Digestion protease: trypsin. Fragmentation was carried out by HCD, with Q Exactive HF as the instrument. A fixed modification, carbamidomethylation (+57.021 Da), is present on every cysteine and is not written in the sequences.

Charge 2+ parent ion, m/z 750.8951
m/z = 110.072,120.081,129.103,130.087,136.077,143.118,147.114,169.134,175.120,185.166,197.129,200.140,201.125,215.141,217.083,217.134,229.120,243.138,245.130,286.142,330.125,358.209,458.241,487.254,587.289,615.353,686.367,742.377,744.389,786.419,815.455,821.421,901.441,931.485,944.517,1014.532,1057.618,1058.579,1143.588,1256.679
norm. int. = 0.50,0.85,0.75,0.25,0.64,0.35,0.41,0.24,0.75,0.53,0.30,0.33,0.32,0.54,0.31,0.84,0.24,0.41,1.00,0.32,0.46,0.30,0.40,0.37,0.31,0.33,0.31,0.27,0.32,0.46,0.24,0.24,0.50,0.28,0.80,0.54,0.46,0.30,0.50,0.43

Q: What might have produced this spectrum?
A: PFLELDTNLPAN[+0.9840]R, probable, 95%

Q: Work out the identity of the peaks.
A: y1+ (175.12), y4+ (458.24), y7+ (786.42), y8+ (901.44), y9+ (1014.53), y10+ (1143.59), y11+ (1256.68), b2+ (245.13), b3+ (358.21), b4+ (487.25), a2+ (217.13), prec-NH3++ (742.38), imm F (120.08)

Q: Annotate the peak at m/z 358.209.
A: The peak at m/z 358.209 is assigned to b3+, which represents the first 3 residues (PFL), charge 1+.

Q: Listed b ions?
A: b2, b3 and b4.

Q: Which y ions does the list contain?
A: y1, y4, y7, y8, y9, y10 and y11.

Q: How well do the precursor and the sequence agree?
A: theoretical_mz=750.8883; error=+9.1 ppm.